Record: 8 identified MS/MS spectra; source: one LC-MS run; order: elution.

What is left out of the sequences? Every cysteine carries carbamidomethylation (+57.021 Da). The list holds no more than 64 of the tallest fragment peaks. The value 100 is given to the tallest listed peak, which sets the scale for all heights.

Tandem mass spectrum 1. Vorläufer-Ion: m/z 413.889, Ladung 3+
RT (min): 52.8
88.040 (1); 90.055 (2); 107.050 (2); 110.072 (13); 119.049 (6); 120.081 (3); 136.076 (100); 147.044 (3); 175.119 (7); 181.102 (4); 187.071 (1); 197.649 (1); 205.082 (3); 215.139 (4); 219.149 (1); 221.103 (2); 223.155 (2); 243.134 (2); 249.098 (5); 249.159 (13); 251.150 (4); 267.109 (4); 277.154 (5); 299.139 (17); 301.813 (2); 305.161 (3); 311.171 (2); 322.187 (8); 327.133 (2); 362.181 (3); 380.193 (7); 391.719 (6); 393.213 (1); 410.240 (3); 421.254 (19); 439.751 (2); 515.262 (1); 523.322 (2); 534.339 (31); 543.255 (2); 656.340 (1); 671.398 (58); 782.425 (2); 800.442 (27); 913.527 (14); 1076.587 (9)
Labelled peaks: 136.076 -> Y immonium | 671.398 -> y5 | 534.339 -> y4 | 800.442 -> y6 | 421.254 -> y3 | 299.139 -> a2 | 913.527 -> y7 | 249.159 -> int(YL-CO) | 110.072 -> H immonium | 1076.587 -> y8 | 322.187 -> y2 | 175.119 -> y1 | 380.193 -> int(LEH) | 391.719 -> y6-H2O++ | 277.154 -> int(YL) | 249.098 -> int(EH-H2O) | 267.109 -> int(EH) | 215.139 -> int(LE-CO) | 251.150 -> int(HL) | 120.081 -> F immonium | 305.161 -> y2-NH3 | 362.181 -> int(LEH-H2O) | 782.425 -> y6-H2O | 223.155 -> int(HL-CO) | 327.133 -> b2 | 243.134 -> int(LE) | 543.255 -> int(YLEH)
Peptide matches:
  YYLEHLVFR - very high
Modified residues: none | Chemical formula: C61H86N14O14 | Cleavages seen: 8 of 8 | Source protein: CNH domain-containing protein (SMACR_04462, A0A8S9A021) | Location: 933-941 | Residues whose order the peaks leave open: none

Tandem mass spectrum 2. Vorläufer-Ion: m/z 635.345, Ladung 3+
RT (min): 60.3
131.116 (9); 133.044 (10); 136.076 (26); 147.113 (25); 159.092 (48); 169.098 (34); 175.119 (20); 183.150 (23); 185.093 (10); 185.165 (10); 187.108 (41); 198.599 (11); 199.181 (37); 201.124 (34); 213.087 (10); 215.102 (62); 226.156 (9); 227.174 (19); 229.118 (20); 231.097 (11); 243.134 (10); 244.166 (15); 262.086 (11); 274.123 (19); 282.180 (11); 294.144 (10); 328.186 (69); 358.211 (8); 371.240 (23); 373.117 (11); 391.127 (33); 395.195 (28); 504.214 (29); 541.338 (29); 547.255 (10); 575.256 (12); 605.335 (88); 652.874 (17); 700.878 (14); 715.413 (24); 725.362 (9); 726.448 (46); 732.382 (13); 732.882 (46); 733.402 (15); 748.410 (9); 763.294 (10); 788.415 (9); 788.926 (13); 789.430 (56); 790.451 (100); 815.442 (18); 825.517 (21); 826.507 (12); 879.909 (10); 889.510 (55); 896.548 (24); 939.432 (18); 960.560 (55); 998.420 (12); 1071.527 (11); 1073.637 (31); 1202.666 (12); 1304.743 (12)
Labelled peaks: 790.451 -> y7 | 605.335 -> y5 | 328.186 -> b3 | 215.102 -> b2 | 889.510 -> y8 | 960.560 -> y9 | 726.448 -> y7-CH4SO | 187.108 -> a2 | 199.181 -> int(IL-CO) | 201.124 -> int(DI-CO) | 391.127 -> int(CTE) | 1073.637 -> y10 | 504.214 -> int(LCTE) | 541.338 -> y5-CH4SO | 395.195 -> y3 | 147.113 -> y1 | 715.413 -> y6-H2O | 825.517 -> y8-CH4SO | 229.118 -> int(DI) | 274.123 -> int(LC) | 227.174 -> int(IL) | 732.382 -> y13++ | 788.926 -> y14++ | 1202.666 -> y11 | 231.097 -> int(TE) | 373.117 -> int(CTE-H2O) | 262.086 -> int(CT) | 213.087 -> int(TE-H2O) | 243.134 -> int(EL) | 294.144 -> y2 | 133.044 -> C(cam) immonium | 226.156 -> int(KP) | 358.211 -> y6-H2O++
Peptide matches:
  VDILCTELAVGKPITM[Oxidation]K - very high
Modified residues: oxidation on M16 | Chemical formula: C83H146N20O26S2 | Cleavages seen: 12 of 16 | Source protein: Aconitate hydratase, mitochondrial (SMACR_03518, A0A8S9A201) | Location: 691-707 | Residues whose order the peaks leave open: V1-D2, C5-T6, G11-K12, P13-I14

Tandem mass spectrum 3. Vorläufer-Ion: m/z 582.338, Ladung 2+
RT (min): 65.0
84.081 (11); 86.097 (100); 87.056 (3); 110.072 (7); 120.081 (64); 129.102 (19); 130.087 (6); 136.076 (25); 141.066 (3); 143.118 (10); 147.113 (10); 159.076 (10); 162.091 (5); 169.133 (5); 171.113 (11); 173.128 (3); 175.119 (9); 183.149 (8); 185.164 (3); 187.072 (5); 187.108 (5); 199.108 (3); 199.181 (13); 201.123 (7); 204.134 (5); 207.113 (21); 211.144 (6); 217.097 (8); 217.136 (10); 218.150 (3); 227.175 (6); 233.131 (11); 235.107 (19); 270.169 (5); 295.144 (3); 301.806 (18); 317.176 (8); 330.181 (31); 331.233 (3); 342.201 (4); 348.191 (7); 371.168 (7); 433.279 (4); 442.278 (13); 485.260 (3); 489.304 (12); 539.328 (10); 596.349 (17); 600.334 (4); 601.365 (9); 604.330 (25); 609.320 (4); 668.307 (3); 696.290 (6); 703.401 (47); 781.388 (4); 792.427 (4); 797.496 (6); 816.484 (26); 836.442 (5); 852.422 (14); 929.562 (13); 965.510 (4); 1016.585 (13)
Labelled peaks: 86.097 -> L/I immonium | 120.081 -> F immonium | 703.401 -> y7 | 330.181 -> b3-H2O | 816.484 -> y8 | 604.330 -> y6 | 207.113 -> a2 | 129.102 -> y1-H2O | 235.107 -> b2 | 1016.585 -> y10 | 199.181 -> int(LL-CO) | 929.562 -> y9 | 489.304 -> y5 | 84.081 -> K-NH3 immonium | 147.113 -> y1 | 159.076 -> int(GT) | 217.097 -> b2-H2O | 348.191 -> b3 | 201.123 -> y2-NH3 | 130.087 -> y1-NH3 | 227.175 -> int(LL) | 218.150 -> y2 | 141.066 -> int(GT-H2O) | 331.233 -> y3
Peptide matches:
  FSLLVDGTLAK - very high
Modified residues: none | Chemical formula: C54H90N12O16 | Cleavages seen: 9 of 10 | Source protein: Uncharacterized protein (SMACR_07629, A0A8S8ZY39) | Location: 348-358 | Residues whose order the peaks leave open: G7-T8

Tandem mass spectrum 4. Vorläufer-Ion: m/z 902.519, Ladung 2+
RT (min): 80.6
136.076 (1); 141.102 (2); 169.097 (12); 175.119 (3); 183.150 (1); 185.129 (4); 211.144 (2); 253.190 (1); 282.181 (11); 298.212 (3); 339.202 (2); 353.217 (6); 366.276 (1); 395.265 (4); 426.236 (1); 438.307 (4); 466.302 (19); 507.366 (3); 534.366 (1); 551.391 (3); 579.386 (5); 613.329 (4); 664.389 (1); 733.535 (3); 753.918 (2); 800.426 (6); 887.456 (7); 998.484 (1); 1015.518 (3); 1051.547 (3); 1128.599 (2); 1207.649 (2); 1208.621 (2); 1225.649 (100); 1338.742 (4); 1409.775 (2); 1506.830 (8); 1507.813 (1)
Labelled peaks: 1225.649 -> y11 | 466.302 -> b5 | 169.097 -> int(PA) | 282.181 -> int(ALP) | 1506.830 -> y14 | 887.456 -> y8 | 353.217 -> int(ALPA) | 800.426 -> y7 | 579.386 -> b6 | 613.329 -> y11++ | 1338.742 -> y12 | 438.307 -> a5 | 395.265 -> b4 | 185.129 -> b2 | 1015.518 -> y9 | 551.391 -> a6 | 298.212 -> b3 | 175.119 -> y1 | 1128.599 -> y10 | 211.144 -> int(LP) | 1409.775 -> y13 | 141.102 -> int(PA-CO) | 1207.649 -> y11-H2O | 753.918 -> y14++ | 1208.621 -> y11-NH3 | 339.202 -> int(PLQ) | 183.150 -> int(LP-CO) | 998.484 -> y9-NH3 | 426.236 -> int(PLQS)
Peptide matches:
  LALPAIPLQSPSNVIDR - very high
Modified residues: none | Chemical formula: C81H138N22O24 | Cleavages seen: 10 of 16 | Source protein: SEC7 domain-containing protein (SMACR_03809, A0A8S9A345) | Location: 1044-1060 | Residues whose order the peaks leave open: L1-A2, P11-D16

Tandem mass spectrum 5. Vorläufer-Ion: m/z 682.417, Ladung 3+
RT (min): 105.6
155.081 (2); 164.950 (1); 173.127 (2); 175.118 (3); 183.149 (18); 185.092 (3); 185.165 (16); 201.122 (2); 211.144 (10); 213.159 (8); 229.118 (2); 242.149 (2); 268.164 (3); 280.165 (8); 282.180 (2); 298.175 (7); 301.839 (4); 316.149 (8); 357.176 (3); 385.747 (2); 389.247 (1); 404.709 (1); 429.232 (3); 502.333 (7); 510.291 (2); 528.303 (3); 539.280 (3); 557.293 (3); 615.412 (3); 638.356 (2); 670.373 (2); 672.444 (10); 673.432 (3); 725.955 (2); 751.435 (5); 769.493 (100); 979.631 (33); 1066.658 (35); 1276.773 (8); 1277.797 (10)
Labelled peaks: 769.493 -> y7 | 1066.658 -> y10 | 979.631 -> y9 | 183.149 -> int(PI-CO) | 185.165 -> a2 | 211.144 -> int(PI) | 672.444 -> y6 | 213.159 -> b2 | 316.149 -> int(SID) | 280.165 -> int(PIS-H2O) | 1276.773 -> b12 | 298.175 -> int(PIS) | 502.333 -> y4 | 751.435 -> b7-H2O | 357.176 -> int(DLQ) | 429.232 -> int(SIDL) | 268.164 -> int(LPG) | 185.092 -> int(SP) | 528.303 -> b5 | 175.118 -> y1 | 615.412 -> y5 | 229.118 -> int(ID) | 201.122 -> int(SI) | 173.127 -> int(SI-CO) | 282.180 -> b3-H2O | 242.149 -> int(LQ) | 510.291 -> b5-H2O | 155.081 -> int(PG) | 389.247 -> y3
Peptide matches:
  IVSIDLQPISPLPGIITLR - very high
Modified residues: none | Chemical formula: C95H165N23O26 | Cleavages seen: 10 of 18 | Source protein: Putative tRNA (cytidine(32)/guanosine(34)-2'-O)-methyltransferase (SMACR_07121, A0A8S8ZZ65) | Location: 118-136 | Residues whose order the peaks leave open: I1-V2, S3-D5, L6-I9, P11-L12, T17-L18

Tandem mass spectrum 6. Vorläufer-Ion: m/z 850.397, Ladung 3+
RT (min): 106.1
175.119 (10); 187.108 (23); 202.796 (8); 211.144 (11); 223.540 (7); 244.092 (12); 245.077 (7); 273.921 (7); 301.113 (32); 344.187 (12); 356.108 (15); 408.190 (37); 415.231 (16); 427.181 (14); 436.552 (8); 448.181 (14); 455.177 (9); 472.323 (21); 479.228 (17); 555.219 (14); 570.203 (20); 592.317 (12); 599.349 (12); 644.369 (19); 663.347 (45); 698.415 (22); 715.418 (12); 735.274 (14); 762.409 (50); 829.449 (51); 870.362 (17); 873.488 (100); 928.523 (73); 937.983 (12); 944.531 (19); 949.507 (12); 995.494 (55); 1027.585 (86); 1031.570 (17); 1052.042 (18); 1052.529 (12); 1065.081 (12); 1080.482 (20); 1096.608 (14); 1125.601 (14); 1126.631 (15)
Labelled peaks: 762.409 -> y7 | 663.347 -> y6 | 408.190 -> y3 | 698.415 -> y7-CH4SO | 570.203 -> b5-H2O | 479.228 -> y4 | 415.231 -> y4-CH4SO | 356.108 -> b3-H2O | 735.274 -> b6 | 599.349 -> y6-CH4SO | 592.317 -> y5 | 455.177 -> b4-H2O
Peptide matches:
  EEDVDFYEINEAFSVVALANM[Oxidation]K - high
Modified residues: oxidation on M21 | Chemical formula: C113H169N25O40S | Cleavages seen: 6 of 21 | Source protein: acetyl-CoA C-acetyltransferase (SMACR_05789, A0A8S8ZIR3) | Location: 313-334 | Residues whose order the peaks leave open: E1-F6, Y7-V15, N20-K22

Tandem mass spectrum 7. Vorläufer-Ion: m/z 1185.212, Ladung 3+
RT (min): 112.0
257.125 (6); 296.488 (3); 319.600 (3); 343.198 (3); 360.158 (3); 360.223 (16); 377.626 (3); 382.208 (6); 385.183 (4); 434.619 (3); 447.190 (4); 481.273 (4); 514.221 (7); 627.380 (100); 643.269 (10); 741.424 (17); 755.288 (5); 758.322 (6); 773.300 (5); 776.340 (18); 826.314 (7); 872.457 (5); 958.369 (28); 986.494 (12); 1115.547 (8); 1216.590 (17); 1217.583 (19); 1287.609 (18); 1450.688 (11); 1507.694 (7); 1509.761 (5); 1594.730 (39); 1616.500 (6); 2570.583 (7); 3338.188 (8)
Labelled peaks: 627.380 -> y6 | 1594.730 -> y15 | 958.369 -> b9 | 1217.583 -> y11 M+1 | 1287.609 -> y12 | 1216.590 -> y11 | 741.424 -> y7 | 360.223 -> y3 | 986.494 -> y9 | 1450.688 -> y13 | 643.269 -> b6 | 1115.547 -> y10 | 1507.694 -> y14 | 514.221 -> b5 | 826.314 -> b8-NH3 | 382.208 -> int(NPGL) | 257.125 -> b3 | 872.457 -> y8 | 755.288 -> b7-NH3 | 481.273 -> int(PGLNV) | 385.183 -> b4 | 343.198 -> y3-NH3
Peptide matches:
  ANAQEEEADPFDSLTDLISGYATENMNPGLNVK - high
Modified residues: none | Chemical formula: C151H233N39O58S | Cleavages seen: 16 of 32 | Source protein: Ribosomal protein bL31m N-terminal domain-containing protein (SMACR_04448, A0A8S8ZZF2) | Location: 173-205 | Residues whose order the peaks leave open: A1-A3, E7-D9, P10-I18, P28-L30, N31-K33

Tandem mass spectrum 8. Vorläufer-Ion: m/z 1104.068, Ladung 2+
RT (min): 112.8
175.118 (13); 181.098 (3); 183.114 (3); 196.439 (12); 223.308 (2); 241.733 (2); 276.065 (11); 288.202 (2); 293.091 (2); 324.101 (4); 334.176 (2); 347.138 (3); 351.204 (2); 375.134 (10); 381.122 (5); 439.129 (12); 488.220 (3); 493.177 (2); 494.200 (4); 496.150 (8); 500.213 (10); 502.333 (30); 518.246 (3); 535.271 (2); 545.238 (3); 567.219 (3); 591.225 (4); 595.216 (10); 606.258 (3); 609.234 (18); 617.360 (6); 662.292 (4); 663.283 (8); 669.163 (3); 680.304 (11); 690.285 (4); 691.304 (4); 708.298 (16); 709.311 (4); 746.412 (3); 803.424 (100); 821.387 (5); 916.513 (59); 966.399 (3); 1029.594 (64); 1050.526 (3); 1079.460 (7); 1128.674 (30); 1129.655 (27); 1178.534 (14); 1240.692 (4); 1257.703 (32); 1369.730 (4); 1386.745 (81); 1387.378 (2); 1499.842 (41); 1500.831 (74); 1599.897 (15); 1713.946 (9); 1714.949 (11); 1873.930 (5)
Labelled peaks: 803.424 -> y7 | 1386.745 -> y12 | 1029.594 -> y9 | 916.513 -> y8 | 1499.842 -> y13 | 1257.703 -> y11 | 502.333 -> y4 | 1128.674 -> y10 | 609.234 -> b5 | 708.298 -> b6 | 1178.534 -> b10 | 175.118 -> y1 | 439.129 -> int(YCD) | 680.304 -> a6 | 276.065 -> int(CD) | 1714.949 -> y15 M+1 | 375.134 -> int(CDV) | 1713.946 -> y15 | 496.150 -> int(GYCD) | 1079.460 -> b9 | 617.360 -> y5 | 821.387 -> b7 | 1873.930 -> y16 | 381.122 -> int(GYC) | 591.225 -> b5-H2O | 690.285 -> b6-H2O | 494.200 -> b4 | 1240.692 -> y11-NH3 | 1369.730 -> y12-NH3 | 324.101 -> int(YC) | 746.412 -> y6 | 488.220 -> int(CDVI) | 288.202 -> y2 | 334.176 -> b3
Peptide matches:
  LGYCDVIEEVIIGEDTLIR - very high
Modified residues: only the fixed ones | Chemical formula: C97H159N23O33S | Cleavages seen: 15 of 18 | Source protein: CCT-beta (SMACR_03648, A0A8S9A137) | Location: 295-313 | Residues whose order the peaks leave open: L1-Y3, T16-L17

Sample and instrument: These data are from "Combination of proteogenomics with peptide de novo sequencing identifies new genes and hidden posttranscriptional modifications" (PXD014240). Taxon: Sordaria macrospora. Recorded for this sample: strain: R19027 (wild type); genotype: wild type; genome: PRJNA391581; material: mycelium; time: 7 days; medium: BMM liquid medium; method: trypsin digestion, pH 8. The protease used was trypsin.